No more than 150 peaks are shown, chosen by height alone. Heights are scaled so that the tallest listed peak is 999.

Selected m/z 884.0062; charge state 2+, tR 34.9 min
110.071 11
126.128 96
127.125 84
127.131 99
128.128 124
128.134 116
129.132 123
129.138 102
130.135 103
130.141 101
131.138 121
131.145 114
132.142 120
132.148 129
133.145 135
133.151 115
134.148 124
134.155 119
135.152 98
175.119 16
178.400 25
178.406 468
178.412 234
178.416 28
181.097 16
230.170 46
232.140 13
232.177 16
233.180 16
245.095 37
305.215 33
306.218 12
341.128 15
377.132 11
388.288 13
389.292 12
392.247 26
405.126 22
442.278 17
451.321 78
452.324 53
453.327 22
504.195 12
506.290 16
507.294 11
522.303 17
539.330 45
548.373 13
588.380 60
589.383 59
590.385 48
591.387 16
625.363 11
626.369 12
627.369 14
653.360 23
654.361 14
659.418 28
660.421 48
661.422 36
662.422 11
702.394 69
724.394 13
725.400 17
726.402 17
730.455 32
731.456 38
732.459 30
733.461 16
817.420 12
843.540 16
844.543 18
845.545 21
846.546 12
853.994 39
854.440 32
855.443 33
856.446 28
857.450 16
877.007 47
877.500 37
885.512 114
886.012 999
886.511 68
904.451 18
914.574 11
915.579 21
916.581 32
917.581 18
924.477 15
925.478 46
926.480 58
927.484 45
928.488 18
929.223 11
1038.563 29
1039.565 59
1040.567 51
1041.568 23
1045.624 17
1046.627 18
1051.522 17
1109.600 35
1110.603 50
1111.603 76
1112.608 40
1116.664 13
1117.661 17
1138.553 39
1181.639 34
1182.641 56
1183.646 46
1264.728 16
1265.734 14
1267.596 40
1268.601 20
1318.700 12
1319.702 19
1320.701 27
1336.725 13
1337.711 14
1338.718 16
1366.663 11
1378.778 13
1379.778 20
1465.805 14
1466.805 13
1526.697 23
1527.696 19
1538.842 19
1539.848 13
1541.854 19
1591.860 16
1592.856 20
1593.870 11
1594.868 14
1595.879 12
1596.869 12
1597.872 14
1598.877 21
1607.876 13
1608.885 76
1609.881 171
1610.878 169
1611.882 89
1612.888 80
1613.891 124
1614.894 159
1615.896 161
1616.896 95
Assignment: (tmtpro)-SNFAEALAAHK(tmtpro) [90%]
Modifications: a TMTpro tag on the N-terminus and a TMTpro tag on K11
Monoisotopic mass: 1765.9972 Da
Mass error: +0.4 ppm
Bonds covered: 10 of 10
Protein match: Protein disulfide-isomerase (P4HB, P07237)
Location: 32-42
Taxon: Homo sapiens
Fragment assignments: 110.071 (imm. H), 126.128 (reporter ion), 127.125 (reporter ion), 127.131 (reporter ion), 128.128 (reporter ion), 128.134 (reporter ion), 129.132 (reporter ion), 129.138 (reporter ion), 130.135 (reporter ion), 130.141 (reporter ion), 131.138 (reporter ion), 131.145 (reporter ion), 132.142 (reporter ion), 132.148 (reporter ion), 133.145 (reporter ion), 133.151 (reporter ion), 134.148 (reporter ion), 134.155 (reporter ion), 135.152 (reporter ion), 305.215 (tag ion), 306.218 (tag ion iso1), 392.247 (b1), 451.321 (y1), 506.290 (b2), 588.380 (y2), 625.363 (a3), 653.360 (b3), 654.361 (b3 iso1), 659.418 (y3), 724.394 (b4), 730.455 (y4), 843.540 (y5), 914.574 (y6), 924.477 (b6)

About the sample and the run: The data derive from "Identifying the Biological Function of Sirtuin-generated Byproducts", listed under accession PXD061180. The specimen is from Homo sapiens. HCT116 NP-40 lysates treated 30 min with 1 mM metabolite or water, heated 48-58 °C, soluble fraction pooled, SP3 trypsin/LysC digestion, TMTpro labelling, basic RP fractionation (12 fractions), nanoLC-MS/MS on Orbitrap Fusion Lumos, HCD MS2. Digestion protease: trypsin. Recorded with HCD fragmentation (instrument: Orbitrap Fusion Lumos).